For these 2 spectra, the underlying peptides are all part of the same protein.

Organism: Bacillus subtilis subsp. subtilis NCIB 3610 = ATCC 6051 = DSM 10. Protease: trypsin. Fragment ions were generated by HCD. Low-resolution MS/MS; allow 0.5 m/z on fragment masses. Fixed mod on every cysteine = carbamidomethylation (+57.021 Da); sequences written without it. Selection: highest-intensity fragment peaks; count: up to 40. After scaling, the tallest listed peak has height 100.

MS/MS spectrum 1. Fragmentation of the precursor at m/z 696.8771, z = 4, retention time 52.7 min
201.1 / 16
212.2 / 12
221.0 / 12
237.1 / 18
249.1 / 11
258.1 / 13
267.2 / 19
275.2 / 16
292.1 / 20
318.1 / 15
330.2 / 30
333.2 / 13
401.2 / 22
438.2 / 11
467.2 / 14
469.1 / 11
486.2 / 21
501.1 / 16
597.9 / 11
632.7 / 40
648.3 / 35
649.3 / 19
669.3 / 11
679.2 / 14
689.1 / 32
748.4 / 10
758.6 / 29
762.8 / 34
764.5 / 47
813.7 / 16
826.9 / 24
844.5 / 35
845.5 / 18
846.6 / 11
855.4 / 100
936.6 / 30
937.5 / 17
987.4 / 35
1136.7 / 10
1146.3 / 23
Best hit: VTFFPGYTYGQFIGAYKPVPIYKK
Probability correct: 99%
Assignments: 201.1 [b2+], 258.1 [y2-NH3+], 275.2 [y2+], 330.2 [b3-H2O+], 438.2 [y3+], 467.2 [a4+], 632.7 [y11++], 648.3 [y5+], 689.1 [y12++], 762.8 [y13++], 764.5 [y20+++], 826.9 [y14++], 844.5 [y7+], 845.5 [y7+ M+1], 855.4 [y15++], 936.6 [y16++], 987.4 [y17++], 1136.7 [y20-H2O++]

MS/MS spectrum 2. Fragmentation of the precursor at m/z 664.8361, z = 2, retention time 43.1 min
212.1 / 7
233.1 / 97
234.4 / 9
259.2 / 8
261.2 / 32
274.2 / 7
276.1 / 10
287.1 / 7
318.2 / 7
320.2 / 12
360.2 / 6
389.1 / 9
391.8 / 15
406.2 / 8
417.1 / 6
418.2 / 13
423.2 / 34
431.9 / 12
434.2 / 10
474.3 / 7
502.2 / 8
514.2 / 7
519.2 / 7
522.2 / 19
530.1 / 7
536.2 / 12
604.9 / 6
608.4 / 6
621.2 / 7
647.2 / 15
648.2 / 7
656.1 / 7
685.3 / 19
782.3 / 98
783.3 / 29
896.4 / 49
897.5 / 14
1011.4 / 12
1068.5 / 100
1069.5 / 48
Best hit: IFGDNPYVFTR
Probability correct: 99%
Assignments: 233.1 [a2+], 259.2 [y2-NH3+], 261.2 [b2+], 276.1 [y2+], 318.2 [b3+], 391.8 [y6++], 406.2 [y3-NH3+], 423.2 [y3+], 519.2 [a5+], 522.2 [y4+], 530.1 [b5-NH3+], 608.4 [y10++], 685.3 [y5+], 782.3 [y6+], 783.3 [y6+ M+1], 896.4 [y7+], 897.5 [y7+ M+1], 1011.4 [y8+], 1068.5 [y9+], 1069.5 [y9+ M+1]

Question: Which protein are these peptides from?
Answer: Type II restriction enzyme BsuMI component YdiS (ydiS, O34885).

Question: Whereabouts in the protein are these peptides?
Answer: IFGDNPYVFTR (55-65), VTFFPGYTYGQFIGAYKPVPIYKK (66-89).

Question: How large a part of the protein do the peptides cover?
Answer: Of 343 residues, they cover 35 (10%).